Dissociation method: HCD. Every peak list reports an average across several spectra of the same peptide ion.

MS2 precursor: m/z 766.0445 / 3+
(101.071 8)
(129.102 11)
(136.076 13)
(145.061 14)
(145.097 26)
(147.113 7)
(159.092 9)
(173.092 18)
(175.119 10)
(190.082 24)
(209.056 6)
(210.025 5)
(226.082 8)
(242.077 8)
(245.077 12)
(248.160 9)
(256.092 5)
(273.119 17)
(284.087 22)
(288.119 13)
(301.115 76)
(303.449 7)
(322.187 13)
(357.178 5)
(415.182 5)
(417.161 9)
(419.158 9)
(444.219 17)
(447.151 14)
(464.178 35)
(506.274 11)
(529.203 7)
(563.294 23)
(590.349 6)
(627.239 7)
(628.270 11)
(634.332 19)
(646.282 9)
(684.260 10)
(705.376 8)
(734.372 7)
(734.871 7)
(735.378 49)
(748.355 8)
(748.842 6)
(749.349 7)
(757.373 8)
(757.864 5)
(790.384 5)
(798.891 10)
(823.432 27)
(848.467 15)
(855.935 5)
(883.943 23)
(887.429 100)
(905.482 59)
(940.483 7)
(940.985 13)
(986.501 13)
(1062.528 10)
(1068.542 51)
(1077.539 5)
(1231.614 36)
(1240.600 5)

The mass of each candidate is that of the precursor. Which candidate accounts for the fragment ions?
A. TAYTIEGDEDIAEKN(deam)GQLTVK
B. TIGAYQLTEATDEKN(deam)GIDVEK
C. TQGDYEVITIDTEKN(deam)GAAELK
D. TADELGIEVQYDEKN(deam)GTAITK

Chosen: D (TADELGIEVQYDEKN(deam)GTAITK).

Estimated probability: 99%
Fragment annotation: y1 147.113 | y2 248.160 | y6 590.349 | y7 705.376 | y10 1077.539 | y11 1240.600 | y13(2+) 734.372 | y14(2+) 798.891 | y16(2+) 883.943 | y17(2+) 940.483 | y19(2+) 1062.528 | b2 173.092 | b3 288.119 | b4 417.161 | y1-H2O 129.102 | y14-NH3(2+) 790.384 | a2 145.097 | Imm-Q 101.071 | Imm-Y 136.076 | y13(2+) 13C 734.871 | y17(2+) 13C 940.985